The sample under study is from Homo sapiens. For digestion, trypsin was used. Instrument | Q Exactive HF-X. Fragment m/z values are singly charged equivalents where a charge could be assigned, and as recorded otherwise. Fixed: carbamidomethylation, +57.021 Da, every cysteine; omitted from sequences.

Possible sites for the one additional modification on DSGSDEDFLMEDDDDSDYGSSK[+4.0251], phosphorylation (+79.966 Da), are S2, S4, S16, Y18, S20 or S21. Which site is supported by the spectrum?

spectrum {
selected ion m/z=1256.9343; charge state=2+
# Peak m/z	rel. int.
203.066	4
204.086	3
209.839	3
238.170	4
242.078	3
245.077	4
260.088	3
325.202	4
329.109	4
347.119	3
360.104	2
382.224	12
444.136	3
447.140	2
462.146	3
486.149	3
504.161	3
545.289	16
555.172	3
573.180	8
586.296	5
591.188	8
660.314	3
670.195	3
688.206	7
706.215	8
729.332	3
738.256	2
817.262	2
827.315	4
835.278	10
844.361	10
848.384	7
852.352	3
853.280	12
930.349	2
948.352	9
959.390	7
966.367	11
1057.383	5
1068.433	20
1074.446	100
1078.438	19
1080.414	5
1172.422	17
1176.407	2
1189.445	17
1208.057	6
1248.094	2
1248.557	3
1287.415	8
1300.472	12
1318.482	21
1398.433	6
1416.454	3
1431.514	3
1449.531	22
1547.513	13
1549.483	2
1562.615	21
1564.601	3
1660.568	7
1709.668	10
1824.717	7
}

What is seen for y5 at 545.289 and y6 at 660.314 fits S16 and does not fit Y18. Putting the modification on S16 matches y3 at 325.202, y4 at 382.224 and y5 at 545.289; putting it on S20 does not. Ion(s) y2 at 238.170, y4 at 382.224 and y5 at 545.289: match for S16, no match for S21. The site turns out to be S16: DSGSDEDFLMEDDDDS[+79.9663]DYGSSK[+4.0251].

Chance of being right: 0.99
Assigned peaks: b2 at 203.066, y2 at 238.170, b3-H2O at 242.078, DE internal at 245.077, b3 at 260.088, y3 at 325.202, b4-H2O at 329.109, b4 at 347.119, DED internal at 360.104, y4 at 382.224, b5-H2O at 444.136, b5 at 462.146, y5 at 545.289, b6-H2O at 573.180, b6 at 591.188, y6 at 660.314, b7-H2O at 688.206, b7 at 706.215, y7-H3PO4 at 729.332, y7 at 827.315, b8-H2O at 835.278, y8-H3PO4 at 844.361, b8 at 853.280, b9-H2O at 948.352, y9-H3PO4 at 959.390, b9 at 966.367, y11-H3PO4 at 1189.445, y11 at 1287.415, y12-H3PO4 at 1318.482, y12 at 1416.454, y13-H3PO4 at 1449.531, y13 at 1547.513, y14-H3PO4 at 1562.615, y14 at 1660.568, y15-H3PO4 at 1709.668, y16-H3PO4 at 1824.717